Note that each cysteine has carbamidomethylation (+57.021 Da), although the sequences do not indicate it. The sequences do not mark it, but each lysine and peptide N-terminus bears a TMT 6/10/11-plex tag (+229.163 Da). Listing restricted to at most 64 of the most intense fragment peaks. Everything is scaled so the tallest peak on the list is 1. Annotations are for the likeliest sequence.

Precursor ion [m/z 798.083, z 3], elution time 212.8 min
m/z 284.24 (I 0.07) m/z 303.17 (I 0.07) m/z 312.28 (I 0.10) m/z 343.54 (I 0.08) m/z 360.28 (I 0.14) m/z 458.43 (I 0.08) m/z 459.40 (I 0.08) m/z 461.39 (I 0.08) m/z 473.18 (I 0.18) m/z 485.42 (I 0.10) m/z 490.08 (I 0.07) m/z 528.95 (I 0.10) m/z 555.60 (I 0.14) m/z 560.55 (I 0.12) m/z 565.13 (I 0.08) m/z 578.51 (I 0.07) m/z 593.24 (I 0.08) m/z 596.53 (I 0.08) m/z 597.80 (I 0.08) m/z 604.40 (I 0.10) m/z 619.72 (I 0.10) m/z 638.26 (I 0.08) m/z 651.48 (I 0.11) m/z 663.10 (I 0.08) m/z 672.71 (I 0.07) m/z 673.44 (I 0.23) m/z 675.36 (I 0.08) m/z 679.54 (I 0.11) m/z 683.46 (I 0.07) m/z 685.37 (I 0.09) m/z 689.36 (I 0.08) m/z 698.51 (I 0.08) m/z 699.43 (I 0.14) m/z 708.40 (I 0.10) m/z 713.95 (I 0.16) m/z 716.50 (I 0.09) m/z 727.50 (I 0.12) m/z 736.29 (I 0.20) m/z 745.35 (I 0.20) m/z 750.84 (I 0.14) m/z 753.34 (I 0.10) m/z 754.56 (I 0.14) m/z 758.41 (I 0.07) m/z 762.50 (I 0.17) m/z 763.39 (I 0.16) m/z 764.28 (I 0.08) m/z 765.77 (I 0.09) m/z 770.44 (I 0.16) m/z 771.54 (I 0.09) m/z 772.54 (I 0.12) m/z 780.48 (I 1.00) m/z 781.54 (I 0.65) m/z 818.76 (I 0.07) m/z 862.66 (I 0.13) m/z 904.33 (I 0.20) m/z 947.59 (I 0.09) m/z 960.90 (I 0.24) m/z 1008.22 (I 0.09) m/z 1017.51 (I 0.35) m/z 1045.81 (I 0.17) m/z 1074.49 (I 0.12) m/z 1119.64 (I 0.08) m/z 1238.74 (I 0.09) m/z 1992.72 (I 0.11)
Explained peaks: 303.17 [y3 +GAR], 360.28 [y4 +G], 473.18 [y5 +I], 862.66 [y8 +FEL], 619.72 [y11^2 +FDI], 754.56 [y14^2 +NGV], 343.54 [b1 +I], 770.44 [b6], 528.95 [b9^2 +DNG], 578.51 [b10^2 +V], 765.77 [b13^2 +FDI], 904.33 [b15^2 +FE], 960.90 [b16^2 +L], 1017.51 [b17^2 +I], 1045.81 [b18^2 +G], 1074.49 [b19^2 +G], 698.51 [y7-NH3], 1008.22 [b17-H2O^2], 685.37 [a5], 771.54 [b6 M+1]
Proposed sequence: IPESGGDNGVFDIFELIGGAR
Posterior probability: 90%
Other contenders: none
PTMs: only the fixed ones | Formula: C104[13C]4H167N26[15N]O34 | Matched intensity: 31% | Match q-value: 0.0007 | Organism: Mus musculus | Precursor neutral mass: 2391.227 Da | Stretches of unproven order: P2-G6, N8-G9, F11-I13, F14-E15, A20-R21

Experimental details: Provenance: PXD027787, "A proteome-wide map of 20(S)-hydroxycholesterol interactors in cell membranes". Organism(s): Mus musculus. Sample details: strain: NIH3T3; material: cell lysate; extract: biotinylated 20(S)-hydroxycholesterol probe pulldown; method: TMT10plex labelling, real-time search. The digestion used trypsin. Fragmentation mode: CID. MS2 resolution: low (0.5 m/z tolerance).